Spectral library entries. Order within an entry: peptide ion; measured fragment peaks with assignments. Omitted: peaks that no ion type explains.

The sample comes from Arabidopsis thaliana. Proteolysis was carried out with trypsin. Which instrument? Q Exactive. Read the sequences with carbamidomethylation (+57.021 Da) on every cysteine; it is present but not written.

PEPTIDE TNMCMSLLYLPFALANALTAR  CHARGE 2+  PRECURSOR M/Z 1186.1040
175.119 Th / 8 "y1"
216.099 Th / 14 "b2"
292.079 Th / 5 "int(MC)"
316.166 Th / 6 "int(PFA)"
347.139 Th / 7 "b3"
429.251 Th / 1 "int(LPFA)"
507.169 Th / 1 "b4"
716.408 Th / 6 "y7"
900.521 Th / 2 "y9"
1127.619 Th / 3 "y11-NH3"
1144.651 Th / 100 "y11"
1257.733 Th / 38 "y12"
1420.797 Th / 50 "y13"
1533.885 Th / 24 "y14"
1534.887 Th / 25 "y14 isotope"
1646.980 Th / 7 "y15"
1734.008 Th / 12 "y16"
1735.005 Th / 16 "y16 isotope"
Estimated probability: 99%